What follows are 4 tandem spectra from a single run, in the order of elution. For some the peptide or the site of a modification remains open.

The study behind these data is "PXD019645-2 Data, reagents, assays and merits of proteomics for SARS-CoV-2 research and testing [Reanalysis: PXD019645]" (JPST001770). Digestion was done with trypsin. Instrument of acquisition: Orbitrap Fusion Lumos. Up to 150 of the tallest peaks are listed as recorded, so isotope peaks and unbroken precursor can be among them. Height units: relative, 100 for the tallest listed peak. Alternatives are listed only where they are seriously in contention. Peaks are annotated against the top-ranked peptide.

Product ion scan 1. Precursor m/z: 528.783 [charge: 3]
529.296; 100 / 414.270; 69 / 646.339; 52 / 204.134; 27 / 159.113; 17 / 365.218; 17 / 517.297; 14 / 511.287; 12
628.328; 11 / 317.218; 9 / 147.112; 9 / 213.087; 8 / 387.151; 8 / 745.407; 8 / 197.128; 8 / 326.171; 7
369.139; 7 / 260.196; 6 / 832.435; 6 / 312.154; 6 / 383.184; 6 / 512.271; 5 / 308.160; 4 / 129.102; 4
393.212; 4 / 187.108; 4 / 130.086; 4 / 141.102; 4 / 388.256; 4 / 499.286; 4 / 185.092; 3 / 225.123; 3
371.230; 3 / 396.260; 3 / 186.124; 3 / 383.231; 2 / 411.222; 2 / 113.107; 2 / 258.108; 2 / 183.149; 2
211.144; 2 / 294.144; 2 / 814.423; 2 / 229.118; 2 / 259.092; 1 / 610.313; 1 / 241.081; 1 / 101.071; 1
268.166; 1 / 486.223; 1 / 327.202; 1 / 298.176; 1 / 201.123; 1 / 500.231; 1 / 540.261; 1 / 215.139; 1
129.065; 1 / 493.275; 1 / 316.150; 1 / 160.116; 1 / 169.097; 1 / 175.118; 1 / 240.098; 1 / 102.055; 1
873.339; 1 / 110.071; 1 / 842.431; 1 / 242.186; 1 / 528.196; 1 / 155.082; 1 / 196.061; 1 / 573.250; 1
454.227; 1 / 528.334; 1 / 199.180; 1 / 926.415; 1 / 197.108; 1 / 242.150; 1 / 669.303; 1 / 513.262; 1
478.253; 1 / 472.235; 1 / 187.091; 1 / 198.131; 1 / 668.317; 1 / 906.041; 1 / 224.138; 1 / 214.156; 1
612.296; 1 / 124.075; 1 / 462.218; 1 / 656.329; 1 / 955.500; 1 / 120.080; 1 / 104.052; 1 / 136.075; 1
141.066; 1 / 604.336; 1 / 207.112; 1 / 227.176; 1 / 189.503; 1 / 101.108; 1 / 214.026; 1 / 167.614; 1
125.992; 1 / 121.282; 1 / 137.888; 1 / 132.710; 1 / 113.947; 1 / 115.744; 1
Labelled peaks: nothing assigned
Hits: unassigned

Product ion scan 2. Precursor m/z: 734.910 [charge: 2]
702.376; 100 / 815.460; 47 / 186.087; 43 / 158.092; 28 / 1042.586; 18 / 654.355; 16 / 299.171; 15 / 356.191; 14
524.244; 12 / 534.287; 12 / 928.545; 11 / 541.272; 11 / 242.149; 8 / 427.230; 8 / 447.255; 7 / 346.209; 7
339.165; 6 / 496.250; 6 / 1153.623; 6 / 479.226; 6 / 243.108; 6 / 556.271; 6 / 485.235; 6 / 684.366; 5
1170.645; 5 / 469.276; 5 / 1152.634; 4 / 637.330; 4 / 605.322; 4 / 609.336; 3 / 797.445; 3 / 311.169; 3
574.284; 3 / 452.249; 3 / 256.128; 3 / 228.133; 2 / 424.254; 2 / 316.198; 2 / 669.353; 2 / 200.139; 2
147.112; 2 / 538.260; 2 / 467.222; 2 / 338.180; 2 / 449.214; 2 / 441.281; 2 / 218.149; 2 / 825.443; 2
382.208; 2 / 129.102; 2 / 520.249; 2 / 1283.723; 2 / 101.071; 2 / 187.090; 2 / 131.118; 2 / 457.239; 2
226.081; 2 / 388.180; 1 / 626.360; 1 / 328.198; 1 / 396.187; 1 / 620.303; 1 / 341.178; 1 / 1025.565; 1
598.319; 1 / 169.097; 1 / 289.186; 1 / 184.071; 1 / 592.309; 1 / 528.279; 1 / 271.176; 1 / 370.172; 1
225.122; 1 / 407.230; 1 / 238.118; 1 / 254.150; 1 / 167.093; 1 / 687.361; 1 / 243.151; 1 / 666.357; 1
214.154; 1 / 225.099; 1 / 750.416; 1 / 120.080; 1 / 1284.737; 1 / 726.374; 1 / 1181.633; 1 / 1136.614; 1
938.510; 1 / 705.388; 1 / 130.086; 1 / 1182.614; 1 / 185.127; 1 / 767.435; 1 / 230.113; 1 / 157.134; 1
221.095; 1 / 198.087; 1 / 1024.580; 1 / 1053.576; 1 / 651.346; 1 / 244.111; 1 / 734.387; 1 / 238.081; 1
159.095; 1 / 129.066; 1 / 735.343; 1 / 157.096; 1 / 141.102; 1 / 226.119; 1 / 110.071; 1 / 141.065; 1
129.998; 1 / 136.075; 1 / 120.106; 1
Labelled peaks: nothing assigned
Hits: no peptide assigned

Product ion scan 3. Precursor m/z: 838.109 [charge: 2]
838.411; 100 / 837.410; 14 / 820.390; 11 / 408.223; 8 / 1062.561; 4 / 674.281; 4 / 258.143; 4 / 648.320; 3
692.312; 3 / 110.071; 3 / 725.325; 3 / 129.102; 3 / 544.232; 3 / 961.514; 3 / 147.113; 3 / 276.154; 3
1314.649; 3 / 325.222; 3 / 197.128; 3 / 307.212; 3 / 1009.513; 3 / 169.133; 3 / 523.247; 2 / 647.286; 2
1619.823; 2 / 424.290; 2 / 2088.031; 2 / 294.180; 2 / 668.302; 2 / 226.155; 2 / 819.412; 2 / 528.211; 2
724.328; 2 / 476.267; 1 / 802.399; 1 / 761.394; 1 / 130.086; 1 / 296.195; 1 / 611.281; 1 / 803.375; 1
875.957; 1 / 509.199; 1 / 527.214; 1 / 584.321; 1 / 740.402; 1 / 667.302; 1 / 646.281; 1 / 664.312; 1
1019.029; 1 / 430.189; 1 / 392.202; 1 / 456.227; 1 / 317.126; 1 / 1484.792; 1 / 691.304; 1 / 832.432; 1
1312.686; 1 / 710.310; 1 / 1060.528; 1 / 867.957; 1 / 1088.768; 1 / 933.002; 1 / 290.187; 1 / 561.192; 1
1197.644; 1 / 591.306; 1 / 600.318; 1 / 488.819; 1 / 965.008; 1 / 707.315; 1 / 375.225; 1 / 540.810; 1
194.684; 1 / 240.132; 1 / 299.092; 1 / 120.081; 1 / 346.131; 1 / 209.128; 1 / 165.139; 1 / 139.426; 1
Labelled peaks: nothing assigned
Hits: none found

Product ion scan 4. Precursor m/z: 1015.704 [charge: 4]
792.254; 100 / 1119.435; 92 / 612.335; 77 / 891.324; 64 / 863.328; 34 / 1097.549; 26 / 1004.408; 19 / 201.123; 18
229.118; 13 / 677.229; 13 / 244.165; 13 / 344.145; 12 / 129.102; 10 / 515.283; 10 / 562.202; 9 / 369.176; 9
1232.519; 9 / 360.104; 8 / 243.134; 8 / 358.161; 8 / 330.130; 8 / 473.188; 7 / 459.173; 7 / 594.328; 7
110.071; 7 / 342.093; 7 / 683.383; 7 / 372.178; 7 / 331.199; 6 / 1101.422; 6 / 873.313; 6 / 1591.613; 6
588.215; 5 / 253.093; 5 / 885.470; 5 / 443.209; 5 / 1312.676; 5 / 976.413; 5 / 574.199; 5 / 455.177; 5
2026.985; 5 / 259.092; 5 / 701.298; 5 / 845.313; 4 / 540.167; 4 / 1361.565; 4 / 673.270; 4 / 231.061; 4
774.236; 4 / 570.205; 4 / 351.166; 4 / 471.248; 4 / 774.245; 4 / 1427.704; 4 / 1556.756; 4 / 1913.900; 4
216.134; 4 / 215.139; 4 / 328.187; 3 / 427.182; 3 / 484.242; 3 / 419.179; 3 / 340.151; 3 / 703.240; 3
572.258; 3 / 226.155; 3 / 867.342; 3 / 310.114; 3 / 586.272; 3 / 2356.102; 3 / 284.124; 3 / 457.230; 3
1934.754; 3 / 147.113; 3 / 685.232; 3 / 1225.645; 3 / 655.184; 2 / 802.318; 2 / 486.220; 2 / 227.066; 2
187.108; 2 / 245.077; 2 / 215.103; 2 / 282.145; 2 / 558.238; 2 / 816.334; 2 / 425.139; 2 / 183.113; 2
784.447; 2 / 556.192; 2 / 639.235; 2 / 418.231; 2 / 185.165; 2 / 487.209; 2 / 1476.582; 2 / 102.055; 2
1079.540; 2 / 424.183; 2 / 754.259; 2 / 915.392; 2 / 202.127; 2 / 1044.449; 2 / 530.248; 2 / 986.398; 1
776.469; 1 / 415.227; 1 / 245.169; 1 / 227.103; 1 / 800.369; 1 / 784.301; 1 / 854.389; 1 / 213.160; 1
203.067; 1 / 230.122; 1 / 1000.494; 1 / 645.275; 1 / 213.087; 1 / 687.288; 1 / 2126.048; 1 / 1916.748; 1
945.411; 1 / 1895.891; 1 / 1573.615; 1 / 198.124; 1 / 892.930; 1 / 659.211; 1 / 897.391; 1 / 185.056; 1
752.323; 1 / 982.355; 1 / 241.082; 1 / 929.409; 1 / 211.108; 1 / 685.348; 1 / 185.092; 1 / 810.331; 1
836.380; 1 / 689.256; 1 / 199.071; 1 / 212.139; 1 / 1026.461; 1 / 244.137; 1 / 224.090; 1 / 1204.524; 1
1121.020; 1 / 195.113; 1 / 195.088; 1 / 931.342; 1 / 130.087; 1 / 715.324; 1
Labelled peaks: nothing assigned
Hits: unassigned